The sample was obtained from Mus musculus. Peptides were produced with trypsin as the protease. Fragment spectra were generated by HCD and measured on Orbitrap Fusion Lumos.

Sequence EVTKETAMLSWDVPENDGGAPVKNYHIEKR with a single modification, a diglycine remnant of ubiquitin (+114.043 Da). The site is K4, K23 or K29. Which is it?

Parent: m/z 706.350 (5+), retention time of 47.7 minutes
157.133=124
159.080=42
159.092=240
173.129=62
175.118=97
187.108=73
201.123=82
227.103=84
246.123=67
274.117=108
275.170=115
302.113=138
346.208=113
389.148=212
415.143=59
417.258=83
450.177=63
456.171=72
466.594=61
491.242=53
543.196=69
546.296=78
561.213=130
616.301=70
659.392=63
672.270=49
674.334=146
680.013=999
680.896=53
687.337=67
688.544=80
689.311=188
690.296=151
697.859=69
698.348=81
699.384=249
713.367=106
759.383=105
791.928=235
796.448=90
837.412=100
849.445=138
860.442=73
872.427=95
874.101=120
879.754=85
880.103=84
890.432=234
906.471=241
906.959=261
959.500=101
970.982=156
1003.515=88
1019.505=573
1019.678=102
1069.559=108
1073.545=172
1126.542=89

The modification must be on K29, not on K23, to fit y2 at 417.258, y5 at 796.448 and y7 at 1073.545. The site that agrees with y17+++ at 680.013, y10++ at 699.384 and y17++ at 1019.505 is K29 and not K4. Assigned site K29: EVTKETAMLSWDVPENDGGAPVKNYHIEK[GG]R.

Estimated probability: 0.99
Assigned peaks: immonium W 159.092, y1 175.118, a2 201.123, PE internal 227.103, SW-CO internal 246.123, SW internal 274.117, WD internal 302.113, SWD internal 389.148, y2 417.258, PEND internal 456.171, y10+++ 466.594, y3 546.296, y4 659.392, y17+++ 680.013, b12-H2O++ 687.337, y10++ 699.384, b7 759.383, y13++ 791.928, y5 796.448, y14++ 849.445, b8-H2O 872.427, y22+++ 880.103, b8 890.432, y15++ 906.471, y6 959.500, y16++ 970.982, b9 1003.515, y17++ 1019.505, y7 1073.545, y19++ 1126.542